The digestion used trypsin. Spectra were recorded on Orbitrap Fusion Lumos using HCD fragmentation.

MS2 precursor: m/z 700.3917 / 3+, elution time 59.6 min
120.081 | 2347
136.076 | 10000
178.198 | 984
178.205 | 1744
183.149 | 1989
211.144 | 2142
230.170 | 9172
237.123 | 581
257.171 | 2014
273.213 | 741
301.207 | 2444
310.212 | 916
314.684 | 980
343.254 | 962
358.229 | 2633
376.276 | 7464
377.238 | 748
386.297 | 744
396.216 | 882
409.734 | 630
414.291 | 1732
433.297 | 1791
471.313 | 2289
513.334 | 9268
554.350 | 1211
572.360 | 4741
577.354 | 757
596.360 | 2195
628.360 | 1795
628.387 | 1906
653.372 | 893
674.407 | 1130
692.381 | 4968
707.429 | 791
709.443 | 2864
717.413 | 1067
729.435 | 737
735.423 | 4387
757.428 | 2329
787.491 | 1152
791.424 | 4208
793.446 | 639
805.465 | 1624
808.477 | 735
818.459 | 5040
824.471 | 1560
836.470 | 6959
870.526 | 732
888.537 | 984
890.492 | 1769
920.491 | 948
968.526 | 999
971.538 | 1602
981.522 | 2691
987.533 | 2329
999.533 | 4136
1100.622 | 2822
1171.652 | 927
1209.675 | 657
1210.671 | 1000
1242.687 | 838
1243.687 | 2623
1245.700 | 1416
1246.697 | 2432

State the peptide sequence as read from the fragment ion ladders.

The precursor ion at m/z 700.3917 carries charge 3+, so its neutral mass is 2098.153 Da.

y series | from C-terminus | start H2O + H+ (19.018):
y1 376.276: +357.258 = K(+229.16)
y2 513.334: +137.058 = H
y3 628.360: +115.026 = D
y4 791.424: +163.064 = Y
y5 890.492: +99.068 = V
y7 1100.622: +210.130 = a mass that would fit L/I + P
Whole peptide (MH+) minus the last y ion: 998.54 = an unassigned stretch

b ladder from the N-terminus, baseline proton = 1.007:
b1 358.229: +357.222 = Q with the terminal +229.16
b2 471.313: +113.084 = L/I
b3 572.360: +101.047 = T
b4 735.423: +163.063 = Y
b5 836.470: +101.047 = T
b6 999.533: +163.063 = Y
b8 1209.675: +210.142 = a mass that would fit L/I + P

From these steps alone: (+229.16)-QLTYTY<210.142>VYDHK(+229.16). L stands for leucine or isoleucine, which have the same mass.

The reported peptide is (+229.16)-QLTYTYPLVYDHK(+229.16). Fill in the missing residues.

210.142 = PL (calculated 210.137)
The peptide's calculated mass is 2098.150 Da.

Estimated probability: 99%
Annotation:
136.076,immonium Y
183.149,PL-CO internal
211.144,PL internal
230.170,whole tag
257.171,y2^2+
310.212,PLV internal
314.684,y3^2+
358.229,b1
376.276,y1
396.216,y4^2+
471.313,b2
513.334,y2
554.350,b3-H2O
572.360,b3
628.360,y3
707.429,a4
717.413,b4-H2O
735.423,b4
791.424,y4
808.477,a5
818.459,b5-H2O
836.470,b5
890.492,y5
971.538,a6
981.522,b6-H2O
999.533,b6
1100.622,y7
1209.675,b8
Looks chimeric with: (+229.16)-AIYDIYGK(+229.16) (2+), giving b2 414.291, y2 433.297, b3 577.354, y3 596.360, b4 692.381, y4 709.443, b5 805.465, y5 824.471, b6 968.526, y6 987.533